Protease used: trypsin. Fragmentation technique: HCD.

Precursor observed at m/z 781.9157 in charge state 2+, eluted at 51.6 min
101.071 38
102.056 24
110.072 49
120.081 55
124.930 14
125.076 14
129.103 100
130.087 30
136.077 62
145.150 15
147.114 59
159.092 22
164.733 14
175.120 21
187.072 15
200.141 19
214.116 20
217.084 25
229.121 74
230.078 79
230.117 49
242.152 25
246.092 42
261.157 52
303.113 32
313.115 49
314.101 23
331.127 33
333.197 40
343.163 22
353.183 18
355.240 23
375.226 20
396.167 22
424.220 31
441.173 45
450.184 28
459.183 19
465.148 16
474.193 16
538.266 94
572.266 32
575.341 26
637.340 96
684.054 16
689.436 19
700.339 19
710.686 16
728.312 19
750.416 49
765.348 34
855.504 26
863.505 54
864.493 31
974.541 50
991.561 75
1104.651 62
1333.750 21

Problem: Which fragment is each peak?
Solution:
147.11 → y1
261.16 → y2
424.22 → y3
538.27 → y4
637.34 → y5
750.42 → y6
863.51 → y7
991.56 → y8
1104.65 → y9
1333.75 → y11
230.08 → b2
331.13 → b3
459.18 → b4
572.27 → b5
700.34 → b6
129.10 → y1-H2O
130.09 → y1-NH3
974.54 → y8-NH3
313.12 → b3-H2O
314.10 → b3-NH3
441.17 → b4-H2O
217.08 → int DT
242.15 → int QL
101.07 → imm. Q
136.08 → imm. Y

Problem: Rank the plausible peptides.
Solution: NDTQLQLIVNYNK (confident, 99%)

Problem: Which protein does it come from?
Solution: Lysine--tRNA ligase, mitochondrial (MSK1, P32048), residues 131 to 143.

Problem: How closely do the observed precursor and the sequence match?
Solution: Since the calculated m/z is 781.9123, the error works out to +4.4 ppm.